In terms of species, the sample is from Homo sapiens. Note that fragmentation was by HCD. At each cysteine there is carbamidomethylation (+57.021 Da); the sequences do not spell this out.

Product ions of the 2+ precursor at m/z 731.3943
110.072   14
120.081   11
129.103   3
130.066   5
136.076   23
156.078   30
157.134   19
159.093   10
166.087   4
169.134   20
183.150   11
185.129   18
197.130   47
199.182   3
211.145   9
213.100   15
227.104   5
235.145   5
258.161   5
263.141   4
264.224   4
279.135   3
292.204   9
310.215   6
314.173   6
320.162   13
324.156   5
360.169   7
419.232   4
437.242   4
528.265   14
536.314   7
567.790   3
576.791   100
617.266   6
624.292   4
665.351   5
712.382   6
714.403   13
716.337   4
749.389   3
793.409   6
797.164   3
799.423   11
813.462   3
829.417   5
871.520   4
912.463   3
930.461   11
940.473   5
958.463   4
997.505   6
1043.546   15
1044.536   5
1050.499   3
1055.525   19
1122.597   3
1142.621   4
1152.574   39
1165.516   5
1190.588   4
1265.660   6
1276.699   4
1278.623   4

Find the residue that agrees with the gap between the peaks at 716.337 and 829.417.
For a gap of 113.080, the match is leucine or isoleucine (L/I), with residue mass 113.084.

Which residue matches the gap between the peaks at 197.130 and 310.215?
The match is leucine or isoleucine (L/I): gap 113.085, residue mass 113.084.

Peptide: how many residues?
Residue count: 13.

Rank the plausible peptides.
VPLPPELVEQFGH, very strong

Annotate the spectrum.
156.08 is y1+ | 213.10 is y2+ | 360.17 is y3+ | 617.27 is y5+ | 716.34 is y6+ | 829.42 is y7+ | 958.46 is y8+ | 1055.53 is y9+ | 528.27 is y9++ | 1152.57 is y10+ | 576.79 is y10++ | 1265.66 is y11+ | 197.13 is b2+ | 310.22 is b3+ | 567.79 is y10-H2O++ | 292.20 is b3-H2O+ | 169.13 is a2+ | 183.15 is internal PL-CO | 211.15 is internal PL | 227.10 is internal PE | 324.16 is internal PPE | 437.24 is internal LPPE | 536.31 is internal PPELV | 665.35 is internal PPELVE | 110.07 is H immonium | 120.08 is F immonium

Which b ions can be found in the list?
b2 and b3.